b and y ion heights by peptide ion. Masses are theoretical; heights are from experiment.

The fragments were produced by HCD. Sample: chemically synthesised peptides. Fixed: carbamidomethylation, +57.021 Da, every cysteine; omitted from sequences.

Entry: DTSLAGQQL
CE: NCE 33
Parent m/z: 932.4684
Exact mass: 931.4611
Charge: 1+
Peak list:
132.102[9](y1)  217.082[26](b2)  260.160[100](y2)  304.114[51](b3)
388.219[11](y3)  417.198[44](b4)  445.241[13](y4)  488.235[67](b5)
516.278[17](y5)  545.257[21](b6)  629.362[9](y6)  673.315[15](b7)
801.374[16](b8)  817.441[8](y8)

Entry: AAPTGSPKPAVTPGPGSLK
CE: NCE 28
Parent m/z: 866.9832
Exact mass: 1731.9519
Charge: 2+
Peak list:
147.113[4](y1)  260.197[3](y2)  347.229[2](y3)  485.235[8](b6)
501.303[7](y5)  558.325[2](y6)  624.869[9](y13^2)  655.377[27](y7)
668.385[4](y14^2)  696.896[4](y15^2)  710.383[2](b8)  756.425[10](y8)
795.946[100](y17^2)  831.465[9](y18^2)  977.541[6](b11)  1023.583[30](y11)
1078.589[21](b12)  1151.678[3](y12)  1232.663[4](b14)  1248.731[28](y13)
1335.763[2](y14)  1392.785[7](y15)  1473.770[2](b17)  1493.832[4](y16)
1586.854[3](b18)  1590.885[3](y17)

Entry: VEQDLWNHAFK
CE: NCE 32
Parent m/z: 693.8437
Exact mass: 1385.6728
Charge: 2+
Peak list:
147.113[45](y1)  229.118[96](b2)  294.181[46](y2)  357.177[32](b3)
365.218[41](y3)  401.703[5](y6^2)  458.245[12](y7^2)  472.204[35](b4)
502.277[46](y4)  515.759[6](y8^2)  547.257[2](b9^2)  579.788[34](y9^2)
585.288[10](b5)  616.320[68](y5)  644.309[34](y10^2)  771.367[5](b6)
802.399[100](y6)  885.410[4](b7)  915.484[52](y7)  1022.469[7](b8)
1030.510[72](y8)  1093.506[13](b9)  1158.569[49](y9)  1240.575[8](b10)
1287.612[13](y10)

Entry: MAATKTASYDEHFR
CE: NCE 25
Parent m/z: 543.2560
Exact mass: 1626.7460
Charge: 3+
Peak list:
175.119[12](y1)  203.085[33](b2)  230.127[8](y3^2)  274.122[12](b3)
294.648[7](y4^2)  322.187[6](y2)  375.170[4](b4)  433.693[7](y6^2)
459.246[7](y3)  477.209[5](y7^2)  512.728[5](y8^2)  563.252[12](y9^2)
585.261[14](b11^2)  588.289[15](y4)  627.299[17](y10^2)  677.823[23](y11^2)
703.316[15](y5)  713.341[100](y12^2)  748.860[94](y13^2)  762.381[7](b8)
866.379[8](y6)  953.411[9](y7)  1024.448[6](y8)  1040.472[3](b10)
1125.496[7](y9)

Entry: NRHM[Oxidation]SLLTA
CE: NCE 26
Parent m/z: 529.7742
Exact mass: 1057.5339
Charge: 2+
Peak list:
191.103[46](y2)  271.151[4](b2)  278.126[2](b4^2)  304.187[7](y3)
321.642[25](b5^2)  378.185[100](b6^2)  408.210[6](b3)  417.271[1](y4)
434.727[98](b7^2)  472.753[1](y8^2)  485.250[55](b8^2)  504.303[1](y5)
555.246[7](b4)  642.278[8](b5)  651.338[1](y6)  755.362[36](b6)
788.397[2](y7)  868.446[46](b7)  969.493[1](b8)

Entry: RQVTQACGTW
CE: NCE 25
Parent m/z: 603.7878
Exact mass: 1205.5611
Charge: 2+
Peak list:
205.097[89](y1)  285.167[4](b2)  306.145[28](y2)  342.693[6](b6^2)
363.166[13](y3)  384.235[21](b3)  422.708[6](b7^2)  451.219[6](b8^2)
485.283[13](b4)  501.743[32](b9^2)  523.197[17](y4)  613.342[32](b5)
684.379[55](b6)  722.293[4](y6)  823.340[5](y7)  844.409[54](b7)
901.431[40](b8)  922.409[1](y8)  1002.479[100](b9)

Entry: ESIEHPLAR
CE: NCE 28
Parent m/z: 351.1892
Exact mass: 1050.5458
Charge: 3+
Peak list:
175.119[10](y1)  217.082[1](b2)  228.650[12](y4^2)  246.156[5](y2)
297.180[23](y5^2)  359.240[10](y3)  361.701[21](y6^2)  418.243[11](y7^2)
456.293[100](y4)  461.759[7](y8^2)  593.352[10](y5)  722.394[5](y6)

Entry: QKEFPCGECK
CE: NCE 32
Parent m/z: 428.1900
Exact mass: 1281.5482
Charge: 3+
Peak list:
147.113[20](y1)  247.107[3](y4^2)  257.161[3](b2)  307.143[92](y2)
315.666[3](b5^2)  327.123[2](y5^2)  375.649[36](y6^2)  386.203[9](b3)
436.186[8](y3)  449.183[1](y7^2)  493.208[100](y4)  533.272[11](b4)
577.752[2](y9^2)  630.325[3](b5)  653.238[67](y5)  750.291[35](y6)
897.359[6](y7)  1026.402[2](y8)

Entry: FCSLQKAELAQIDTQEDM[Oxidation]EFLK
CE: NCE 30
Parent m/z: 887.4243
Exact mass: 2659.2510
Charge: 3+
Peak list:
147.113[36](y1)  260.197[29](y2)  308.106[55](b2)  395.138[20](b3)
407.265[27](y3)  482.731[20](b8^2)  536.308[14](y4)  539.273[26](b9^2)
574.792[23](b10^2)  636.277[34](y10^2)  636.281[34](b5)  638.821[18](b11^2)
683.343[22](y5)  764.376[14](b6)  798.370[50](y6)  835.413[30](b7)
927.413[61](y7)  964.456[62](b8)  1055.471[35](y8)  1077.540[45](b9)
1148.577[67](b10)  1156.519[52](y9)  1271.546[100](y10)  1276.635[34](b11)
1384.630[50](y11)

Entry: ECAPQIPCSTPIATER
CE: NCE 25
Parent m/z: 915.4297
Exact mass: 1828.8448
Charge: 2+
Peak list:
175.119[1](y1)  290.081[3](b2)  304.162[1](y2)  361.118[6](b3)
405.209[2](y3)  476.246[4](y4)  566.277[2](y10^2)  586.229[6](b5)
622.819[2](y11^2)  686.383[8](y6)  699.313[27](b6)  735.375[31](y13^2)
770.893[7](y14^2)  787.431[2](y7)  796.366[1](b7)  874.463[2](y8)
1034.494[2](y9)  1043.428[1](b9)  1131.546[100](y10)  1144.476[1](b10)
1244.630[7](y11)  1354.613[1](b12)  1372.689[1](y12)  1425.650[1](b13)
1469.742[7](y13)  1540.779[1](y14)

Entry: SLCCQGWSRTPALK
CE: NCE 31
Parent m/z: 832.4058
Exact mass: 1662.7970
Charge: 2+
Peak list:
147.113[56](y1)  201.123[22](b2)  260.197[53](y2)  361.154[30](b3)
428.287[68](y4)  521.185[11](b4)  529.334[6](y5)  618.766[11](b10^2)
652.332[29](y11^2)  667.292[8](b11^2)  685.436[15](y6)  702.811[30](b12^2)
706.265[6](b6)  732.348[100](y12^2)  759.353[9](b13^2)  772.468[56](y7)
788.890[9](y13^2)  958.547[25](y8)  1015.568[80](y9)  1135.477[16](b9)
1143.627[25](y10)  1236.525[41](b10)  1303.658[52](y11)  1404.615[37](b12)
1463.688[26](y12)  1517.699[27](b13)

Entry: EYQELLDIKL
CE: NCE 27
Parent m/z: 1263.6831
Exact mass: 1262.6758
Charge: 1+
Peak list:
260.197[12](y2)  373.281[12](y3)  421.172[20](b3)  488.308[31](y4)
550.214[52](b4)  601.392[17](y5)  663.298[69](b5)  714.476[13](y6)
776.383[46](b6)  891.409[100](b7)  1004.494[45](b8)

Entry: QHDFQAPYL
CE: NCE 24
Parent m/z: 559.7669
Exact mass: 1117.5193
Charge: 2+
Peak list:
132.102[11](y1)  266.125[2](b2)  295.165[11](y2)  328.643[1](b5^2)
364.162[10](b6^2)  381.152[1](b3)  392.218[78](y3)  412.688[36](b7^2)
463.255[12](y4)  494.220[8](b8^2)  528.220[3](b4)  656.279[14](b5)
727.316[100](b6)  824.369[5](b7)  987.432[19](b8)

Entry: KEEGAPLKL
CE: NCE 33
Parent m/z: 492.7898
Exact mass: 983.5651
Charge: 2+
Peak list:
132.102[10](y1)  235.670[1](y4^2)  258.145[14](b2)  260.197[100](y2)
306.653[6](b6^2)  373.281[5](y3)  387.187[8](b3)  427.243[3](b8^2)
444.209[3](b4)  470.334[42](y4)  515.246[82](b5)  541.371[3](y5)
598.392[9](y6)  612.299[14](b6)  725.383[94](b7)  727.435[20](y7)
853.478[6](b8)  856.477[21](y8)